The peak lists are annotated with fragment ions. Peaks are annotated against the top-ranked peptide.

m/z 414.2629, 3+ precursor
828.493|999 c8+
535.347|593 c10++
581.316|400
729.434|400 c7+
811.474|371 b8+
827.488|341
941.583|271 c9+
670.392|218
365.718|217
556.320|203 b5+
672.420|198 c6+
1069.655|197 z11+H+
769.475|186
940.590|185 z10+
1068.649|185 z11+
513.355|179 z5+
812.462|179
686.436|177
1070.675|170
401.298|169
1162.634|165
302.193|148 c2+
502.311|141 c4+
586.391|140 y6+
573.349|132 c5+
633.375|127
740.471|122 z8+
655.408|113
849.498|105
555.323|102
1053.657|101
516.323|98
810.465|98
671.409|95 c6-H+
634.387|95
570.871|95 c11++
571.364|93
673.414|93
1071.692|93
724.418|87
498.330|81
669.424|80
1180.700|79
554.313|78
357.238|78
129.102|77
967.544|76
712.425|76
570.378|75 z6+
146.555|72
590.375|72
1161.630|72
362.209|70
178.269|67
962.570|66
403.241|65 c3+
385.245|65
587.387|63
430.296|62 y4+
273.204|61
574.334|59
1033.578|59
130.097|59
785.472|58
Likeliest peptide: RQTVAVGVIKAV (99%)
Modified residues: none | Calculated mass: 1239.7663 Da | Matched intensity: 50% | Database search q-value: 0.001

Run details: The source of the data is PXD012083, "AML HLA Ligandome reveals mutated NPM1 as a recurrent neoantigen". Organism of origin: Homo sapiens. Conditions of this sample: clinical group: acute myeloid leukemia; extract: HLA-bound peptides (immunoprecipitation). The analysis was done without digesting the sample with a protease. Ion dissociation was performed by EThcD.